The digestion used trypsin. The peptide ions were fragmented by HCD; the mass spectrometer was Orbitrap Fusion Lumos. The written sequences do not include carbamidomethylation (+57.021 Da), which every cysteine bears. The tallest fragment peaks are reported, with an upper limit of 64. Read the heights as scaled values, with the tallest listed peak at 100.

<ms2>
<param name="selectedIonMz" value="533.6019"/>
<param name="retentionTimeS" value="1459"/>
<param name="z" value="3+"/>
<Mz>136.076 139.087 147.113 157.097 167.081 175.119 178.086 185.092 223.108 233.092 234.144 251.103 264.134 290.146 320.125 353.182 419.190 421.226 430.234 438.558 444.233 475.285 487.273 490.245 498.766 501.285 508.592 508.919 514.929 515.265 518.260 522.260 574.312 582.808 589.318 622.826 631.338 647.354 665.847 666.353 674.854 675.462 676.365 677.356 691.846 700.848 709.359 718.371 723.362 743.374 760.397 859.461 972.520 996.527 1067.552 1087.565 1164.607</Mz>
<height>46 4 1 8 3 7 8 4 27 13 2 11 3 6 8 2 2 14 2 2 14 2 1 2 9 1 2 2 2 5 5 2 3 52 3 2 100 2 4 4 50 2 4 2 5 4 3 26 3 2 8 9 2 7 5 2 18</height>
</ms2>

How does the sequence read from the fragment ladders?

The neutral mass of the precursor (m/z 533.6019, 3+) is 1597.784 Da.

y series from the C-terminal end, starting value H2O + H+ (19.018):
y1 175.119: +156.101 = R
y2 290.146: +115.027 = D
y3 419.190: +129.044 = E
y4 518.260: +99.070 = V
y? 760.397: +242.137 = a gap (could be E + L/I, or K + N, in either order)
y? 859.461: +99.064 = V
y? 996.527: +137.066 = H
y? 1067.552: +71.025 = A
y? 1164.607: +97.055 = P
Gap between the last y ion and the whole peptide (MH+): 434.18 = a stretch of undetermined residues

Putting the steps together: (434.18 Da)PAHV(242.137 Da)VEDR. This is not a full sequence.

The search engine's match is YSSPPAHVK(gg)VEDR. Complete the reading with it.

YSSP weighs 434.180, for the gap of 434.18.
K(gg) weighs 242.138, for the gap of 242.137.
Peptide mass: 1597.785 Da (calculated).

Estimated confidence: 99%
Fragment ions:
Imm-Y 136.076
int. SP-CO 157.097
int. SP-H2O 167.081
y1 175.119
int. SP 185.092
a2 223.108
b2-H2O 233.092
b2 251.103
y2 290.146
b3-H2O 320.125
int. SPPA 353.182
y3 419.190
y6-H2O^2 421.226
y6^2 430.234
y7-NH3^2 490.245
y7^2 498.766
y4 518.260
y9^2 582.808
y10-NH3^2 622.826
y10^2 631.338
y11-H2O^2 665.847
y11-H2O^2 13C 666.353
y11^2 674.854
y12-H2O^2 709.359
y12^2 718.371
y5-NH3 743.374
y5 760.397
y6 859.461
y7 996.527
y8 1067.552
y9 1164.607